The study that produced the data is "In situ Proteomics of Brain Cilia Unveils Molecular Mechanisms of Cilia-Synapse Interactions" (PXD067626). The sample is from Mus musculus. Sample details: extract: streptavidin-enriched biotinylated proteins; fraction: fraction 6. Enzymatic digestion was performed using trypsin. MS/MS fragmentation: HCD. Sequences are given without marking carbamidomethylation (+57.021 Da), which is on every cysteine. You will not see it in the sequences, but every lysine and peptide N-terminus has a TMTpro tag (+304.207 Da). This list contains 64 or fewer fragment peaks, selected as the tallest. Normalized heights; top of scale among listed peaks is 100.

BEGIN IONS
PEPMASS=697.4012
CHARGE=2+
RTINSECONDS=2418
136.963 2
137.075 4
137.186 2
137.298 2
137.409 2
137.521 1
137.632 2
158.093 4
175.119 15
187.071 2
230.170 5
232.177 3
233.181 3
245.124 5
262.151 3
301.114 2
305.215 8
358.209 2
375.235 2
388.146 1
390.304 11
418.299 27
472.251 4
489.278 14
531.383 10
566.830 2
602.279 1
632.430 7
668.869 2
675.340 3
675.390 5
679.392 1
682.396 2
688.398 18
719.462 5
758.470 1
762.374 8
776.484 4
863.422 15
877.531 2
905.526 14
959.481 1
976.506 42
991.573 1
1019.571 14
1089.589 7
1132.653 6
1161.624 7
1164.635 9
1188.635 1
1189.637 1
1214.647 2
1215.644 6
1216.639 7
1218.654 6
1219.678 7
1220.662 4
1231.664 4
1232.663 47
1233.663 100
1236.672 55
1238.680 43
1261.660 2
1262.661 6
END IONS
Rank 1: ILTSGENLSR (confidence 99%)
Share of listed intensity explained: 43% | Backbone bonds with an ion: 9 of 9 | From protein: Glutathione S-transferase LANCL1 (Lancl1, O89112) | Taxon: Mus musculus | Observed mass: 1392.788 Da | Cleavage: one end was not made by the enzyme | Order not fixed by the main ion series: none
Ion assignments:
y1-NH3	158.09
y1	175.12
int. GE	187.07
y2-NH3	245.12
y2	262.15
int. GEN	301.11
whole tag	305.22
y3-NH3	358.21
y3	375.24
int. SGEN	388.15
a1	390.30
b1	418.30
y4-NH3	472.25
y4	489.28
b2	531.38
b3	632.43
y6	675.34
precursor-H2O++	688.40
b4	719.46
b5-H2O	758.47
y7	762.37
b5	776.48
y8	863.42
a6	877.53
b6	905.53
y9-NH3	959.48
y9	976.51
a7	991.57
b7	1019.57
b8	1132.65
b9	1219.68